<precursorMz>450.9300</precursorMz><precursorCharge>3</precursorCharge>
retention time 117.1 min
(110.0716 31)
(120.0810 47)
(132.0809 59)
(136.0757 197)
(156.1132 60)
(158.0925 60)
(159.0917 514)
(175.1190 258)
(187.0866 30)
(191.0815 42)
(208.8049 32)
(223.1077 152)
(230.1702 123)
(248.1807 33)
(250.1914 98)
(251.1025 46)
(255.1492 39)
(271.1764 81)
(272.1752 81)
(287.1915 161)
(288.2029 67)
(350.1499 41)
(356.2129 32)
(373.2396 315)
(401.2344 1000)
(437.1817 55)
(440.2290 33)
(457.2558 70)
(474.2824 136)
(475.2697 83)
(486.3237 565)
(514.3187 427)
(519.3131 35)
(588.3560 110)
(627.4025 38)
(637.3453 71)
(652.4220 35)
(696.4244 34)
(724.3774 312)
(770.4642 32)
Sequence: [+229.1629]-GNILSYWIR
Assignment confidence: 0.99
Modifications: a TMT 6/10/11-plex tag on the N-terminus | Precursor mass error: +1.7 ppm | Backbone bonds with an ion: 8 of 8 | Protein: Transmembrane protein 126A (TMEM126A, Q9H061) | Taxon: Homo sapiens | Neutral mass: 1349.768 Da | Order taken from the database: none
Fragment ions: 136.0757: imm(Y), 158.0925: y1-17, 159.0917: imm(W), 175.1190: y1, 223.1077: internal-SY-28, 230.1702: cleaved tag, 251.1025: internal-SY, 271.1764: y2-17, 287.1915: b1, 288.2029: y2, 350.1499: internal-YW, 373.2396: a2, 401.2344: b2, 437.1817: internal-SYW, 457.2558: y3-17, 474.2824: y3, 486.3237: a3, 514.3187: b3, 627.4025: b4, 637.3453: y4, 696.4244: b5-18, 724.3774: y5

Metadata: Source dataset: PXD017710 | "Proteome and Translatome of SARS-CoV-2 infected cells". Material from Homo sapiens was analysed. Experimental condition: run type: fraction series; material: cells; fraction: 8. The digestion used trypsin. Instrument: Q Exactive HF; fragmentation: HCD.